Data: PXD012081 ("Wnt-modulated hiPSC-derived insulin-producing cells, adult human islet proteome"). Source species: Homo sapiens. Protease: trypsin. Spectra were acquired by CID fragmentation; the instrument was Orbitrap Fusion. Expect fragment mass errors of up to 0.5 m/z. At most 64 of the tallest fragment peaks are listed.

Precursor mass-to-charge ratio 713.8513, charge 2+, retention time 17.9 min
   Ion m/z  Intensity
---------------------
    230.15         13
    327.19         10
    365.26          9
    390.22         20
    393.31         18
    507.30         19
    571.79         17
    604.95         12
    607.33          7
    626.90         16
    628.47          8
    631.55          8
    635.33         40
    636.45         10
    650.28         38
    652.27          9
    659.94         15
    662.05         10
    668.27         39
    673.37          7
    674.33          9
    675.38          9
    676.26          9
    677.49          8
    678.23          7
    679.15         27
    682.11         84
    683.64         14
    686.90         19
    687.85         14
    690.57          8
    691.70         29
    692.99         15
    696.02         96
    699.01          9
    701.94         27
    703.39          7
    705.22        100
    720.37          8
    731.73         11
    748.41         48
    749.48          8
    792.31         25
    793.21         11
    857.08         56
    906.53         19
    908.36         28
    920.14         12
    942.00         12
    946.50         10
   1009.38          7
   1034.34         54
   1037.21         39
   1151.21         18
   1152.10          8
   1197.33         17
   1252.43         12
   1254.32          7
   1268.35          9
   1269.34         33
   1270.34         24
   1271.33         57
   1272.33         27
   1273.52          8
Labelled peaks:
365.26 → a_1
390.22 → y_3
393.31 → b_1
507.30 → b_2
607.33 → a_3
635.33 → b_3
636.45 → b_3 isotope
679.15 → y_5
705.22 → p-H2O++
748.41 → b_4
749.48 → b_4 isotope
792.31 → y_6
793.21 → y_6 isotope
908.36 → b_5
920.14 → y_7
1009.38 → a_6
1034.34 → y_8
1037.21 → b_6
1252.43 → b_8
Suggested sequence: [TMT6plex]-YNQIC[Carbamidomethyl]ENTR
Match confidence: 0.99
Alternatives: none
Modifications: a TMT 6/10/11-plex tag on the N-terminus and carbamidomethylation on C5
Formula: C56[13C]4H96N17[15N]O20S
Precursor error: +0.5 ppm
Order not fixed by the main ion series: N7-T8